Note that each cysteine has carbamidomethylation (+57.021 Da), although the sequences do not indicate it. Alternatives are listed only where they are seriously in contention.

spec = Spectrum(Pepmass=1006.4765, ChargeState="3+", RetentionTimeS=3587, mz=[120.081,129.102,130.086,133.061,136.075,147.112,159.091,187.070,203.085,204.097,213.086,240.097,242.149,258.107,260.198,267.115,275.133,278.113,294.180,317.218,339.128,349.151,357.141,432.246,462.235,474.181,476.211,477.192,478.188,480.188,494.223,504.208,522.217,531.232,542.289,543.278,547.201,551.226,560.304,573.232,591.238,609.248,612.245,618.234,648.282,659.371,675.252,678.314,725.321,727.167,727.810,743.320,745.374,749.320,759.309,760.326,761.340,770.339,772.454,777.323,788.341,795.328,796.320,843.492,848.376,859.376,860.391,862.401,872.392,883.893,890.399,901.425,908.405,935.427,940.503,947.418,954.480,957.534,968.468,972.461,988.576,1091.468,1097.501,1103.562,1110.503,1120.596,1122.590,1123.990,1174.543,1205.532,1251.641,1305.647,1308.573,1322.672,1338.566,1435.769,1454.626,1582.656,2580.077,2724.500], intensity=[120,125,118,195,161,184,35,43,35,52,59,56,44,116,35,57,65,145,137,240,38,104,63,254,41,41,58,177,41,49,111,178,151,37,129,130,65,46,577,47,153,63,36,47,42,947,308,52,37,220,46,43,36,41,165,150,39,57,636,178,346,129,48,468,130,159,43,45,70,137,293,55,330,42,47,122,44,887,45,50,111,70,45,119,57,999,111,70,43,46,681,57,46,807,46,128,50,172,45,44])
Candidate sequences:
  ETSGFSWLGGSSEEQIAMYNALVQDGIK | 99%
Modifications: none
Formula: C132H201N33O46S
Theoretical neutral mass: 3016.4124 Da
Matched intensity: 71%
Organism: Homo sapiens
Assignments: 1120.596 [y10] | 659.371 [y6] | 957.534 [y9] | 1322.672 [y12] | 1251.641 [y11] | 772.454 [y7] | 560.304 [y5] | 843.492 [y8] | 908.405 [b8] | 890.399 [b8-H2O] | 432.246 [y4] | 317.218 [y3] | 147.112 [y1] | 777.323 [b7-H2O] | 504.208 [b5-H2O] | 1582.656 [b15] | 136.075 [imm Y] | 591.238 [b6-H2O] | 522.217 [b5] | 278.113 [internal YN] | 543.278 [y5-NH3] | 542.289 [y5-H2O] | 795.328 [b7] | 1435.769 [y13] | 129.102 [y1-H2O] | 947.418 [b9-H2O] | 120.081 [imm F] | 1103.562 [y10-NH3] | 130.086 [y1-NH3] | 258.107 [internal EQ] | 494.223 [a5] | 349.151 [internal YNA] | 1091.468 [b11-H2O] | 609.248 [b6] | 357.141 [b4-H2O] | 213.086 [b2-H2O] | 1305.647 [y12-NH3] | 240.097 [internal EQ-H2O] | 480.188 [internal AMYN] | 940.503 [y9-NH3] | 242.149 [internal QI] | 474.181 [internal SEEQ] | 462.235 [internal YNAL] | 203.085 [internal AM] | 159.091 [imm W] | 260.198 [y2]

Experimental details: The biological source of the sample is Homo sapiens. Protein cleavage by trypsin. Precursor fragmentation: HCD.